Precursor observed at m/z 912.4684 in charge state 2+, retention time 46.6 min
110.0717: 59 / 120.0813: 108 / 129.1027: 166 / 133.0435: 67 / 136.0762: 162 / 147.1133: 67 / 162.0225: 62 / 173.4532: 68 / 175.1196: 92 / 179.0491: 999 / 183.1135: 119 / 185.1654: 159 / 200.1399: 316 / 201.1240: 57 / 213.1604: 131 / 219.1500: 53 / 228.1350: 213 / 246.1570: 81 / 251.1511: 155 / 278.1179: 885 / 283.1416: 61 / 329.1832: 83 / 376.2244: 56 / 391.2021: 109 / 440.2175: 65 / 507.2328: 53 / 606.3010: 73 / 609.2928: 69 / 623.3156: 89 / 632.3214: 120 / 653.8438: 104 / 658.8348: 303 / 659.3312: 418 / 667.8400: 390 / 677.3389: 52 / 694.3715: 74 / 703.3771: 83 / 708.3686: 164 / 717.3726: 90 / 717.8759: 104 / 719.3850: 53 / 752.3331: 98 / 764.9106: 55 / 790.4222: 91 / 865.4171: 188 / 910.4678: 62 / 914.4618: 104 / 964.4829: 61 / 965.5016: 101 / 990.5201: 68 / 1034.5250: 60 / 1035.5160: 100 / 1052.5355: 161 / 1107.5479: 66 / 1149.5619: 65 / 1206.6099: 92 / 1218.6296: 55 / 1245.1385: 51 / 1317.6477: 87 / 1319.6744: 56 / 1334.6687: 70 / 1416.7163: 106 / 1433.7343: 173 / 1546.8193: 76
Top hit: QVTESVLAHSPNAVIVC(cam) (99%)
Modifications: carbamidomethylation on C17
Monoisotopic mass: 1822.9247 Da
Error: -1.4 ppm
Precursor neutral mass: 1822.922 Da
Specificity: one end was not made by the enzyme
Stretches of unproven order: Q1-V2, E4-H9, P11-N12
Matched peaks:
y(1)	179.0491
y(2)	278.1179
y(3)	391.2021
b(2)	228.1350
b(3)	329.1832
b(9)	965.5016
b(10)	1052.5355
b(12)++	632.3214
b(13)	1334.6687
b(13)++	667.8400
b(14)	1433.7343
b(14)++	717.3726
b(15)	1546.8193
b(4)-H2O	440.2175
b(10)-H2O	1034.5250
b(10)-NH3	1035.5160
b(12)-H2O++	623.3156
b(13)-NH3	1317.6477
b(13)-H2O++	658.8348
b(13)-NH3++	659.3312
b(14)-NH3	1416.7163
b(14)-H2O++	708.3686
b(15)-H2O++	764.9106
a(2)	200.1399
int VT-H2O	183.1135
int VL-CO	185.1654
int VT	201.1240
int VL	213.1604
int PNA	283.1416
immonium H	110.0717
immonium C(cam)	133.0435
b(14)++ isotope	717.8759

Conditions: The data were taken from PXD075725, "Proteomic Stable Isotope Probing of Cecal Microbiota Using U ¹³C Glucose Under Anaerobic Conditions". Conditions of this sample: organism: mouse cecal microbiota; treatment: 100% U-13C glucose labelling; medium: deoxygenated M9 medium with 0.3 g/L sodium thioglycolate; setting: anaerobic incubation. Protease for the digest: trypsin. The measurements used Orbitrap Fusion Lumos as the mass spectrometer and HCD for fragmentation.